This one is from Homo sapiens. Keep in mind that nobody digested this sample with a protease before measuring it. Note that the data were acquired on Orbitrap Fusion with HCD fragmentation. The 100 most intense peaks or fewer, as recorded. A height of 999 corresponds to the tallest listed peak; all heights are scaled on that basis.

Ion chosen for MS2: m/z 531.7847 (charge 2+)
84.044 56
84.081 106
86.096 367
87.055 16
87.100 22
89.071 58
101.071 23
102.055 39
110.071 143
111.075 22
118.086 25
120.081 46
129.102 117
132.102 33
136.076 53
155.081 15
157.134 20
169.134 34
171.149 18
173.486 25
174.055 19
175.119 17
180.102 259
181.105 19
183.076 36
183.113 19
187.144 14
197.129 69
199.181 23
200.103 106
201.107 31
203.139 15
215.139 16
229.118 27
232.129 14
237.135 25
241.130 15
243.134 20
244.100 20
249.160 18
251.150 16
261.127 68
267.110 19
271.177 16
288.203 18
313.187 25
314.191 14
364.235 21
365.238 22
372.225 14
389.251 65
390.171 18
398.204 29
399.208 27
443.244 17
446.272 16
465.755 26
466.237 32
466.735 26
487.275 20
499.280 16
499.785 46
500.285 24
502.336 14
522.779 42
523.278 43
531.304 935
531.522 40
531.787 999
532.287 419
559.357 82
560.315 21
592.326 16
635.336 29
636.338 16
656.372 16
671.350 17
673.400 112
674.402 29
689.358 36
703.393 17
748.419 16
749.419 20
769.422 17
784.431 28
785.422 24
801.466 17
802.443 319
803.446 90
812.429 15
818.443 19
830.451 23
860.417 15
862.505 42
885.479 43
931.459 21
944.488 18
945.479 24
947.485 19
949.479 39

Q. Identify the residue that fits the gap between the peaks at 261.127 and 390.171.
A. A difference of 129.044 is observed; it matches glutamate (E), residue mass 129.043.

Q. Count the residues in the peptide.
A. The peptide has 9 residues.

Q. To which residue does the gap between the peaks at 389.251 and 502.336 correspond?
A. The gap equals 113.085 and corresponds to leucine or isoleucine (L/I), which has a residue mass of 113.084.

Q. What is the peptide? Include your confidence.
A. LM(ox)ENGITRL - 0.99

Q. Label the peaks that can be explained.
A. 84.044 immonium E-H2O | 86.096 immonium L/I | 87.055 immonium N | 87.100 immonium L/I M+1 | 102.055 immonium E | 132.102 y1 | 197.129 b2-CH4SO | 261.127 b2 | 271.177 y2-NH3 | 288.203 y2 | 372.225 y3-NH3 | 389.251 y3 | 390.171 b3 | 466.237 b8^2+ | 466.735 b8^2+ M+1 | 499.785 prec-CH4SO^2+ | 500.285 prec-CH4SO^2+ M+1 | 502.336 y4 | 522.779 prec-H2O^2+ | 523.278 prec-H2O^2+ M+1 | 531.787 prec^2+ | 532.287 prec^2+ M+1 | 559.357 y5 | 656.372 y6-NH3 | 673.400 y6 | 674.402 y6 M+1 | 784.431 y7-H2O | 785.422 y7-NH3 | 802.443 y7 | 803.446 y7 M+1 | 885.479 y8-CH4SO | 949.479 y8